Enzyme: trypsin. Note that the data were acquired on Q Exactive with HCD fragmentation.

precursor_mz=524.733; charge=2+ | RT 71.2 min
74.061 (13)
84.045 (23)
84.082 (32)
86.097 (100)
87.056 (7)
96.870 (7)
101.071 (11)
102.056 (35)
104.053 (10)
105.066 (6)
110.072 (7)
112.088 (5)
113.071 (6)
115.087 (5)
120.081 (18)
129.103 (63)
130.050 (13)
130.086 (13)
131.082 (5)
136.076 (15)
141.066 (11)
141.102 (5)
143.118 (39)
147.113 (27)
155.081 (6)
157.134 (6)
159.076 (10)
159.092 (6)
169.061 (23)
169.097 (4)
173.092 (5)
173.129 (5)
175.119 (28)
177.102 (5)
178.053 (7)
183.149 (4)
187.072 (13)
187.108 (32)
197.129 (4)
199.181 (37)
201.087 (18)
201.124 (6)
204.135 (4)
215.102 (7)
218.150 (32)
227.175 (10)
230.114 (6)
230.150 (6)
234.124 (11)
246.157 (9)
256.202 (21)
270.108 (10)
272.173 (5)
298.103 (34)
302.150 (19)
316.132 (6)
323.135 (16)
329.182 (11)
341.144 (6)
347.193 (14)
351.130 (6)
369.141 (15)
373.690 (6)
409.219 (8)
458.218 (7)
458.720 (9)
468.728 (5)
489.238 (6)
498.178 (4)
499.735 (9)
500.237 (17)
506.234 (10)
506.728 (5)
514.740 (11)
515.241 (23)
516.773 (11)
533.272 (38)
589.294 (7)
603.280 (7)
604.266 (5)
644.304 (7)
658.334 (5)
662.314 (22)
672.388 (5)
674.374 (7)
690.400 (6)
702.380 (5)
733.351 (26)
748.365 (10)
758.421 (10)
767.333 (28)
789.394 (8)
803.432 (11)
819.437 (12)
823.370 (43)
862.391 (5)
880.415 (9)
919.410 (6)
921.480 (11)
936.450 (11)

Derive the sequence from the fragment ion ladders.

The uncharged mass of the precursor at m/z 524.733 (2+) is 1047.451 Da.

From the C-terminus, the y series, with water plus one proton (19.018) as its origin:
y1 147.113: +128.095 = K
y2 218.150: +71.037 = A
y3 347.193: +129.043 = E
y4 533.272: +186.079 = W
y5 662.314: +129.042 = E
y6 733.351: +71.037 = A
y7 862.391: +129.040 = E
y8 919.410: +57.019 = G
From the last y ion to the whole peptide (MH+): 129.05 = E

The matching sequence is EGEAEWEAK, which has a calculated mass of 1047.451 Da.

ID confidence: 99%
Fragment ions:
y1 147.113
y2 218.150
y3 347.193
y4 533.272
y5 662.314
y6 733.351
y7 862.391
y8 919.410
b2 187.072
y1-H2O 129.103
y1-NH3 130.086
y2-NH3 201.124
y3-H2O 329.182
y5-H2O 644.304
b2-H2O 169.061
b3-H2O 298.103
b4-H2O 369.141
b5-H2O 498.178
a1 102.056
a2 159.076
imm(E-H2O) 84.045
imm(K-NH3) 84.082
imm(W) 159.092